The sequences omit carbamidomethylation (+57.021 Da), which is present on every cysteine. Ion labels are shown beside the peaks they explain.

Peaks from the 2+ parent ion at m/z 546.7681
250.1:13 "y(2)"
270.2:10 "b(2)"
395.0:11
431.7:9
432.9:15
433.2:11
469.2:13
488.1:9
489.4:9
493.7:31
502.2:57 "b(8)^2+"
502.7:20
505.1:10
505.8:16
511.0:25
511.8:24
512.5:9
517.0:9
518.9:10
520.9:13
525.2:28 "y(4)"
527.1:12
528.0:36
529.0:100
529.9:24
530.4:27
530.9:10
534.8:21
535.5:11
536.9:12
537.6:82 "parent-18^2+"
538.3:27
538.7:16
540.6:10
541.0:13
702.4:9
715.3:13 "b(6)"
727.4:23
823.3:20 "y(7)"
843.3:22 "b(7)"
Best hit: RLPSNFQCA (98%)
Molecular formula: C46H73N15O14S
Precursor error: +3.1 ppm
Cleavages seen: 5 of 8
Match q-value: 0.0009
Precursor neutral mass: 1091.522 Da

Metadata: Sampled organism(s): Arabidopsis thaliana. Recorded for this sample: strain: Col-0; material: seedlings; time: 12 days growth; extract: Strep-Tactin affinity purification of TST-AGO1 complexes. For digestion, trypsin was used. Setup: Orbitrap Fusion, CID. Fragment m/z values are accurate only to about 0.5.